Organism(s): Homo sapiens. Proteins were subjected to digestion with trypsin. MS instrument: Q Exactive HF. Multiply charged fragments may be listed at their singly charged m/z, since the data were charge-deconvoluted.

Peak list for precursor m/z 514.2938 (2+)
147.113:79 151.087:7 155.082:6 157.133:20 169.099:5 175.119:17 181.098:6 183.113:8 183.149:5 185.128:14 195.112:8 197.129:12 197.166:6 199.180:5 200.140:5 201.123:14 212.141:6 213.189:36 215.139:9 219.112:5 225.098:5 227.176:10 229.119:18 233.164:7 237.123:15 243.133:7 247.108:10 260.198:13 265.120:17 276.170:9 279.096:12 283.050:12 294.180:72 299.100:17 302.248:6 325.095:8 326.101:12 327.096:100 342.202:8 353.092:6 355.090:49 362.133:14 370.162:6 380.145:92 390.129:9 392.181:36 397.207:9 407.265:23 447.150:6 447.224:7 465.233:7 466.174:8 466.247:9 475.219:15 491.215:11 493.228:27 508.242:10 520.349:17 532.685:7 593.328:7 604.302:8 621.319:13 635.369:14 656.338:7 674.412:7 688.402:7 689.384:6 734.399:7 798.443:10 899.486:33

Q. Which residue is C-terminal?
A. K (lysine).

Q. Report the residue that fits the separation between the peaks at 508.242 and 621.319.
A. The difference is 113.077, which corresponds to leucine or isoleucine (L/I), residue mass 113.084.

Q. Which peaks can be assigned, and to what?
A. 147.113 is y1, 294.180 is y2, 407.265 is y3, 520.349 is y4, 635.369 is y5, 798.443 is y6, 899.486 is y7, 508.242 is b4, 621.319 is b5, 734.399 is b6, 276.170 is y2-H2O, 212.141 is b2-H2O, 491.215 is b4-NH3, 604.302 is b5-NH3, 593.328 is a5, 342.202 is int DLL, 362.133 is int TYD-H2O, 380.145 is int TYD, 392.181 is int YDL, 493.228 is int TYDL

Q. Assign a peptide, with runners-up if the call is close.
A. KTYDLLFK, probability 99%

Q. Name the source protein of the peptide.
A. Ras-related protein Rab-10 (RAB10, P61026), residues 4 to 11.